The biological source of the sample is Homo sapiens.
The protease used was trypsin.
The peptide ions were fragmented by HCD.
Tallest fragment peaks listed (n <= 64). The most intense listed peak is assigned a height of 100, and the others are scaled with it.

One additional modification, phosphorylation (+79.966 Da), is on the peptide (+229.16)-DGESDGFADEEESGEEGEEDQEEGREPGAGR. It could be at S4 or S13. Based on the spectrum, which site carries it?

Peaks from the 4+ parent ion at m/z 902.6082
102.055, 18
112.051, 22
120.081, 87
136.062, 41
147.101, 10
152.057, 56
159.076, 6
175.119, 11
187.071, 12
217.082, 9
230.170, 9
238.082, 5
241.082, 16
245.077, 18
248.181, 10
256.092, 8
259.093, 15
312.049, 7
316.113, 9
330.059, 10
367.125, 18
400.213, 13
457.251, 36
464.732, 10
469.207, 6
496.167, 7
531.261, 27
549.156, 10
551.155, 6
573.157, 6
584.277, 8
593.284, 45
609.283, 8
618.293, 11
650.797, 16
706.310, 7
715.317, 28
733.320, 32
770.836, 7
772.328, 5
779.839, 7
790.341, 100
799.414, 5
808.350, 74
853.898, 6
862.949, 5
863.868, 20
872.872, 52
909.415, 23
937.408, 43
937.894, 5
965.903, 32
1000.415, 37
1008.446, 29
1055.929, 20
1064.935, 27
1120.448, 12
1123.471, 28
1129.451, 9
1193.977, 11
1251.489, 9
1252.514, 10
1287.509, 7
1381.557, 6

The location is S13: (+229.16)-DGESDGFADEEES(+79.97)GEEGEEDQEEGREPGAGR. Looking at b5 at 733.320, b6 at 790.341 and b8 at 1008.446, the match is with S13, not with S4.

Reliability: confident
Explained peaks:
102.055	imm(E)
120.081	imm(F)
159.076	int GE-CO
175.119	y1
187.071	int GE
217.082	int ES
230.170	tag ion
241.082	int EE-H2O
245.077	int DE
259.093	int EE
316.113	int ADE
400.213	y8++
457.251	y5
464.732	y9++
531.261	b3
584.277	y11-H2O++
593.284	y11++
618.293	b4
650.797	y12++
706.310	y13-H2O++
715.317	y13++
733.320	b5
770.836	y14-H2O++
772.328	b6-H2O
779.839	y14++
790.341	b6
799.414	y8
808.350	y15++
863.868	y16-H2O++
872.872	y16++
909.415	a7
937.408	b7
965.903	y18++
1000.415	y19-H3PO4++
1008.446	b8
1064.935	y20-H3PO4++
1123.471	b9
1129.451	y21-H3PO4++
1193.977	y22-H3PO4++
1251.489	y23-H3PO4++
1252.514	b10
1381.557	b11